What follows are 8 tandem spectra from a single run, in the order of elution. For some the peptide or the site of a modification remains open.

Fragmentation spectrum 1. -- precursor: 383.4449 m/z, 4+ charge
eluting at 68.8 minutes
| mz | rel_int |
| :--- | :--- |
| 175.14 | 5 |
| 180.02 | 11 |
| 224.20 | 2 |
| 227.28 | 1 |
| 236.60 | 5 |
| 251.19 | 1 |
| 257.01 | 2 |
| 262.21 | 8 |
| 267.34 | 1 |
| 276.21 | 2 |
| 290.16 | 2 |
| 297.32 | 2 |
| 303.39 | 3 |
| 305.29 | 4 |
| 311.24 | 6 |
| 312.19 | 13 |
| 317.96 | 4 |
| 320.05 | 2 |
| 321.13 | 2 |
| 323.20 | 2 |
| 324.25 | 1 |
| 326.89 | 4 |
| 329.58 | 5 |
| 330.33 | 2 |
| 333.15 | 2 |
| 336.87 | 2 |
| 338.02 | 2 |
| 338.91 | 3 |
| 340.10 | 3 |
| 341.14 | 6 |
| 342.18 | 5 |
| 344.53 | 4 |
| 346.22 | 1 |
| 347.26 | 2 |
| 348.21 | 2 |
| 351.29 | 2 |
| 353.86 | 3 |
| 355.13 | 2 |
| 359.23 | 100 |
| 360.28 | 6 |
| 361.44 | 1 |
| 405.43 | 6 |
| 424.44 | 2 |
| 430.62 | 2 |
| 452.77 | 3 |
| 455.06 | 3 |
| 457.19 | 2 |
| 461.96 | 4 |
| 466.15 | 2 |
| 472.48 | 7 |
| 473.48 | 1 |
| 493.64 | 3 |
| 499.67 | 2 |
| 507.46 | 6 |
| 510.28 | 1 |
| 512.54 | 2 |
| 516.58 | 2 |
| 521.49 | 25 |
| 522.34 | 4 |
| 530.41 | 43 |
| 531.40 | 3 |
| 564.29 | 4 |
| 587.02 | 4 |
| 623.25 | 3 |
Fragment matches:
175.14  y1
262.21  y2
359.23  y3
180.02  y3++
623.25  b5
312.19  b5++
530.41  b9++
521.49  b9-H2O++
360.28  y3 M+1
Top candidate: ELNLDVSIHLPSR + a calcium ion in place of two protons (+37.947 Da) (site open) (high)

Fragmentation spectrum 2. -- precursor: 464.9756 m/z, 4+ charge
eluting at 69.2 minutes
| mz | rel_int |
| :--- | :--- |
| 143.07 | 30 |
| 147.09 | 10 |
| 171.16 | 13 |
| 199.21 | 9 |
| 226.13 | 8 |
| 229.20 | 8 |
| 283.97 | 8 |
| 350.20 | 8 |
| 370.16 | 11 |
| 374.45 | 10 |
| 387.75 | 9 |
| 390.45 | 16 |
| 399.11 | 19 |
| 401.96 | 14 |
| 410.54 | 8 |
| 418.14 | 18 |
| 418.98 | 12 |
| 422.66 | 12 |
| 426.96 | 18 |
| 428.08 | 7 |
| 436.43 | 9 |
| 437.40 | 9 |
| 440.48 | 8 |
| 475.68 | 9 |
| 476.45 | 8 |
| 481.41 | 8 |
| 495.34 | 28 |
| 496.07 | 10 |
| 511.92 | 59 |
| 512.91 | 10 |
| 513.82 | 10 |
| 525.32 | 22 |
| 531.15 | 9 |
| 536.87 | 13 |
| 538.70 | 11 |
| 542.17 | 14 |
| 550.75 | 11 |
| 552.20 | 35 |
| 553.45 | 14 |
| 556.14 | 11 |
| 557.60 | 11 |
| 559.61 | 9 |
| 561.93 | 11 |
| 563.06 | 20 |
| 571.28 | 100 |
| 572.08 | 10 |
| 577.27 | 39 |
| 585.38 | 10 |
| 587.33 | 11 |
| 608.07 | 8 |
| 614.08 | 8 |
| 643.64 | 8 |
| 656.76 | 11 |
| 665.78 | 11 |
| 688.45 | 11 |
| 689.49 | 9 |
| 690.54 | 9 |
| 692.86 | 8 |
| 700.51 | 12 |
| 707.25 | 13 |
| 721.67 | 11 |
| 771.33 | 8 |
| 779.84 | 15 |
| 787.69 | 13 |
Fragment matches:
147.09  y1
374.45  y3
587.33  y5
688.45  y6
787.69  y13++
171.16  b2
399.11  b4
511.92  b9++
585.38  b10++
143.07  a2
Top candidate: GLIDEVNQDFTGRINK with a calcium ion in place of two protons (+37.947 Da); the site is not settled (high)

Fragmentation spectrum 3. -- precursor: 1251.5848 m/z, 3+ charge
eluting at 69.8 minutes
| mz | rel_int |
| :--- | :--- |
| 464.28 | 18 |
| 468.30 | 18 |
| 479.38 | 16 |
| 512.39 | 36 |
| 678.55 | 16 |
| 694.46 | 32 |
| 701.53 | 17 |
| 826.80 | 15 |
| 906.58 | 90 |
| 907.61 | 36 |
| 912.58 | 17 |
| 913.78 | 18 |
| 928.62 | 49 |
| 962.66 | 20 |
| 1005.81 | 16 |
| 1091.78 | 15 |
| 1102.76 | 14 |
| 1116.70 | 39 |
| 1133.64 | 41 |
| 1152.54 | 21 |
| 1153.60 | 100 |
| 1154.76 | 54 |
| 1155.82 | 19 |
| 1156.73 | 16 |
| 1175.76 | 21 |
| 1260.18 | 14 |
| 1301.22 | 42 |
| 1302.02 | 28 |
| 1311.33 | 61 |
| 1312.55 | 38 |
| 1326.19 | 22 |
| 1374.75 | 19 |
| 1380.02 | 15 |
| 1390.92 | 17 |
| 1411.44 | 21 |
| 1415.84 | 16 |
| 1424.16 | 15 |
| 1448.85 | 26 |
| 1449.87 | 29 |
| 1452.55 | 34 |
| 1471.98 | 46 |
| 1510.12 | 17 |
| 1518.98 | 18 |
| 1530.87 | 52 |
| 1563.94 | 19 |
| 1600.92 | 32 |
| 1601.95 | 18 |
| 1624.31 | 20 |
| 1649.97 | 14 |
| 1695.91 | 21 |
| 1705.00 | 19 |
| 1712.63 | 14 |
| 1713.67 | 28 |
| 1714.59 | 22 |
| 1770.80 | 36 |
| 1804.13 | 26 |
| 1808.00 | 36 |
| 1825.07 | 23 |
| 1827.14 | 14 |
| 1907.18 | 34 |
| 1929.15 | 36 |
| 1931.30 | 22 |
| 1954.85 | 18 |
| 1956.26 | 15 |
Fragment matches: none made
Top candidate: unknown

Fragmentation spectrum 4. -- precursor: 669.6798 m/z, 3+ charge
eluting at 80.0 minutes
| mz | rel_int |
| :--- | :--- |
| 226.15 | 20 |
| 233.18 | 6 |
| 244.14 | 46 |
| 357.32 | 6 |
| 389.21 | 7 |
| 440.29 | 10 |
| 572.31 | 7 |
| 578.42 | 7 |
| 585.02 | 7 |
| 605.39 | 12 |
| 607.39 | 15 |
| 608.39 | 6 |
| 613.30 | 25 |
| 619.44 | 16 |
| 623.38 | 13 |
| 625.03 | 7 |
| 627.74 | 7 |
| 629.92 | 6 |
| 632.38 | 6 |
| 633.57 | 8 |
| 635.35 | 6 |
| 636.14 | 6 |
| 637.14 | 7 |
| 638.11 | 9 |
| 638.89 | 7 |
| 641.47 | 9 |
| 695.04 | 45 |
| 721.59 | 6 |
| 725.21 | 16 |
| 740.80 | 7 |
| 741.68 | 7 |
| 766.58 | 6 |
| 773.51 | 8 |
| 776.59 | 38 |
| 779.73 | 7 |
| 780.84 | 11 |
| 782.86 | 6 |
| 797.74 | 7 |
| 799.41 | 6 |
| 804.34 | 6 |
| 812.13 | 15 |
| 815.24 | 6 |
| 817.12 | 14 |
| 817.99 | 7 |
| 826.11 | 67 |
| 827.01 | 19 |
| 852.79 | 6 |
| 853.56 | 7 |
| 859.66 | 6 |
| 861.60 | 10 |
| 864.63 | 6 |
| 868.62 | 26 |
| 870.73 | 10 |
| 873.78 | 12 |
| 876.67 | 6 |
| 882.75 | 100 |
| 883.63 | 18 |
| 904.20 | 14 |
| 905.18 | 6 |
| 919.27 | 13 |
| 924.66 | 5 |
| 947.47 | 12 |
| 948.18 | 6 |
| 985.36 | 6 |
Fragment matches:
244.14  y2
357.32  y3
725.21  y13++
870.73  y15++
919.27  y16++
947.47  y17++
695.04  b13++
776.59  b14++
826.11  b15++
882.75  b16++
226.15  y2-H2O
861.60  y15-H2O++
817.12  b15-H2O++
619.44  y5 or y11++
Top candidate: IGPYQPNVPVGIDYVIPK with a calcium ion in place of two protons (+37.947 Da); the site is not settled (low)

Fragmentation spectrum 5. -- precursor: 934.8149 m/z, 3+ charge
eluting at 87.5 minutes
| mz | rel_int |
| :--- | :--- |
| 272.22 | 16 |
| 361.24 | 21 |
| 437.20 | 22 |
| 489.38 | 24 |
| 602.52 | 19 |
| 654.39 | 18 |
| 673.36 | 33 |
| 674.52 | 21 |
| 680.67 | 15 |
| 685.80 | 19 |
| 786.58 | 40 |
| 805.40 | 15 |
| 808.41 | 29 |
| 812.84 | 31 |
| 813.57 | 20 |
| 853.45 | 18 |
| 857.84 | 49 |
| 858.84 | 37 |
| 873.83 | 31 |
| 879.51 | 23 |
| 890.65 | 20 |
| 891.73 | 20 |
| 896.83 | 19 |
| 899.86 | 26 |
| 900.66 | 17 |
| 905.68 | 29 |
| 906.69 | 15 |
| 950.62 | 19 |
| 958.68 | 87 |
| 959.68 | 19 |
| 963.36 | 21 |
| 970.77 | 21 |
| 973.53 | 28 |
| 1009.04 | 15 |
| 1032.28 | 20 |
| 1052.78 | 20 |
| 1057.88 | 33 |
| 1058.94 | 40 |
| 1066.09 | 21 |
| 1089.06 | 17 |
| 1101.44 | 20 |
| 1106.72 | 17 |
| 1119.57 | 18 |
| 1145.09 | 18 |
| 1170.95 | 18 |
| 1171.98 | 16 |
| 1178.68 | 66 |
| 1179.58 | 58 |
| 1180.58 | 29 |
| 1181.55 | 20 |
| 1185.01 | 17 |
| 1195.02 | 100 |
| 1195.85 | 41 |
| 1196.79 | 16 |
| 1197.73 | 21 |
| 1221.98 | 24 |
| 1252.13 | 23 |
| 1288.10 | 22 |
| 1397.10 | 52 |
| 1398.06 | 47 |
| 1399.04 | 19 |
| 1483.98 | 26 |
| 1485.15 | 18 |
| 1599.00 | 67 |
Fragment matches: none made
Top candidate: no confident match

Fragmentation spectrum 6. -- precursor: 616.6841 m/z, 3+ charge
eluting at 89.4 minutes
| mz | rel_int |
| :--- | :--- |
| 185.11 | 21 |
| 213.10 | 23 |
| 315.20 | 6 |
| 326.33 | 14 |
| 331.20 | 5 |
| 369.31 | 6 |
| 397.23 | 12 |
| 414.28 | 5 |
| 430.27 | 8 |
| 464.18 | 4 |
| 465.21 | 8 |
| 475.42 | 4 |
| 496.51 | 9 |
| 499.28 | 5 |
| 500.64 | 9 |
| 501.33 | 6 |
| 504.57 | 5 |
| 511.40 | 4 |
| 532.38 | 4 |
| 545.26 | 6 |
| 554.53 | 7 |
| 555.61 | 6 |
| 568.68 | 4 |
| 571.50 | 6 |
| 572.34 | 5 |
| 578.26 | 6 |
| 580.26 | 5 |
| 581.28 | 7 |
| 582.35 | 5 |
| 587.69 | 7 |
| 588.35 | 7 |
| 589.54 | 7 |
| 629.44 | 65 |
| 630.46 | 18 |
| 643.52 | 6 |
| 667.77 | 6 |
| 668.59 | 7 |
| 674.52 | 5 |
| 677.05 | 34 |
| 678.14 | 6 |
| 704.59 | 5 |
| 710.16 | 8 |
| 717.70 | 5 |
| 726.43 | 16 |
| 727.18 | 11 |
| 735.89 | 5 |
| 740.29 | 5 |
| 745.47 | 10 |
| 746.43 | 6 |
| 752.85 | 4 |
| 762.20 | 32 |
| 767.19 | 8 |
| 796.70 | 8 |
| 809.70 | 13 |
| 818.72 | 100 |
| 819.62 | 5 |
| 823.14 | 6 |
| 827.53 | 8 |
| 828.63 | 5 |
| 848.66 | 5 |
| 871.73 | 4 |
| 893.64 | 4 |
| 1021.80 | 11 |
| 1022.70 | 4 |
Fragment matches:
532.38  y4
629.44  y5
827.53  y7
677.05  y11++
726.43  y12++
762.20  y13++
818.72  y14++
213.10  b2
326.33  b3
397.23  b4
496.51  b5
643.52  b6
893.64  b8
1021.80  b9
185.11  a2
809.70  y14-H2O++ or y7-H2O
630.46  y5 M+1
1022.70  b9 M+1
Top candidate: VLLAVFVEQPTPFLPR + a sodium ion in place of a proton (+21.982 Da) (site open) (high)
From protein: Procollagen-lysine,2-oxoglutarate 5-dioxygenase 3 (PLOD3, A0AC11CMN8)

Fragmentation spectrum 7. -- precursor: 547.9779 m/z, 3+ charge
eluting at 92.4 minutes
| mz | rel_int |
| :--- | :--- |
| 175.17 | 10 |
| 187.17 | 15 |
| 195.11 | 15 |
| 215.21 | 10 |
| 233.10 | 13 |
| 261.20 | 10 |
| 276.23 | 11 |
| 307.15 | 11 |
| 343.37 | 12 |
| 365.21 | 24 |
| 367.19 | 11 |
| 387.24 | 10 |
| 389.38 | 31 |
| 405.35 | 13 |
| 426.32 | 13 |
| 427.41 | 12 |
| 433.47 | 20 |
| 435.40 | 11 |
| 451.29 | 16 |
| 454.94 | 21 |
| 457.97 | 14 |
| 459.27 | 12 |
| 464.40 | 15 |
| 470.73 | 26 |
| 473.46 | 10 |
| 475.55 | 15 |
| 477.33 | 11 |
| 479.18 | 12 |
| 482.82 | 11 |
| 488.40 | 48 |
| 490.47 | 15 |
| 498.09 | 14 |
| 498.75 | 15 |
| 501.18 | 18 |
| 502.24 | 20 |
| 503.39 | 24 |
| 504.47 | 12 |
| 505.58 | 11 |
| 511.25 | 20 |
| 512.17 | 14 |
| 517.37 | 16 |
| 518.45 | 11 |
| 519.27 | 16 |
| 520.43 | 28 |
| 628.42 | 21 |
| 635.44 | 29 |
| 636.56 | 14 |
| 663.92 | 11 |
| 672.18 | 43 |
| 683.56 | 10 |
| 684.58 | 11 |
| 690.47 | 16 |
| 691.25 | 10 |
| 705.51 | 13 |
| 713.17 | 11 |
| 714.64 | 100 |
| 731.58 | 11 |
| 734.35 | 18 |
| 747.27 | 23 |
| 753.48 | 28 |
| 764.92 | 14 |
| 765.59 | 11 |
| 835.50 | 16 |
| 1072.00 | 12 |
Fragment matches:
175.17  y1
276.23  y2
389.38  y3
488.40  y4
635.44  y5
628.42  y11++
663.92  y12++
714.64  y13++
764.92  y14++
215.21  b2
387.24  b4
454.94  b9++
187.17  a2
734.35  y6 or b14++
636.56  y5 M+1
Top candidate: LTTAASLLDVFVLTR with a sodium ion in place of a proton (+21.982 Da); the site is not settled (high)

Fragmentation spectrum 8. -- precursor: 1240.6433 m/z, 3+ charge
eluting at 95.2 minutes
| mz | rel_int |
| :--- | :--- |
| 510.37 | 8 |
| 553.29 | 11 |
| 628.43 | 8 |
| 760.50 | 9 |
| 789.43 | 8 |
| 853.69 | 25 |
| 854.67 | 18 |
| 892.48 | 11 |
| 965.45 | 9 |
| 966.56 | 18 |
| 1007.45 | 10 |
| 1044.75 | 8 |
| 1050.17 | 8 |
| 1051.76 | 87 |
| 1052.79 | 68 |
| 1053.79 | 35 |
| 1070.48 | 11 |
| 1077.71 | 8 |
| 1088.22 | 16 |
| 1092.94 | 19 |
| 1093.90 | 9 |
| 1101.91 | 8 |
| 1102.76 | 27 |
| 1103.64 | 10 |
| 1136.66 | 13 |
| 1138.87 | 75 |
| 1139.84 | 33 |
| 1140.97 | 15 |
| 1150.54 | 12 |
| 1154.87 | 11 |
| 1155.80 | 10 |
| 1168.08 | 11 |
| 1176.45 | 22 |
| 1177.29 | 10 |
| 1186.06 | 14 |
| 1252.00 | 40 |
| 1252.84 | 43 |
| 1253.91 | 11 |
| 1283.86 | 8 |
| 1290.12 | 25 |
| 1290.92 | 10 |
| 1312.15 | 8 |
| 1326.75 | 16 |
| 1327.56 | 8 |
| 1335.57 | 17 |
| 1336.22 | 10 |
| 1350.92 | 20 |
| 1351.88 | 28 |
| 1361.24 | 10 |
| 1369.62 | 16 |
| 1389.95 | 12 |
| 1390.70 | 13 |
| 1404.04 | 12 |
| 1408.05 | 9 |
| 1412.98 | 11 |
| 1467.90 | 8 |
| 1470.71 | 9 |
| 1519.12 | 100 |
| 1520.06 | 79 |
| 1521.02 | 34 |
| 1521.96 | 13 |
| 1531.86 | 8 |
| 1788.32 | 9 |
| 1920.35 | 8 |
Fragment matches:
628.43  y5
853.69  y8
1051.76  y10
1138.87  y11
1252.00  y12
1350.92  y13
1176.45  y23++
1312.15  y26++
1412.98  y28++
1101.91  b22++
1150.54  b23++
1335.57  b27++
553.29  b6-H2O
1351.88  b14-H2O
1369.62  y27++ or b14
1404.04  y14-H2O or y28-H2O++
1519.12  y15 or y30++
1052.79  y10 M+1
1139.84  y11 M+1
Top candidate: DSAPAELVLSDGTLPAPELSAEPAVLSPTPGALVQLR with a potassium ion in place of a proton (+37.956 Da) (unlocalised) (low)

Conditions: This sample is of Ovis aries origin. Recorded for this sample: strain: Ile-de-France; material: granulosa cells from preovulatory follicles; fraction: gel band 1. The peptides result from digestion with trypsin. Mass spectrometer: LTQ Orbitrap Velos. The fragment scans are low resolution (about ±0.5 m/z).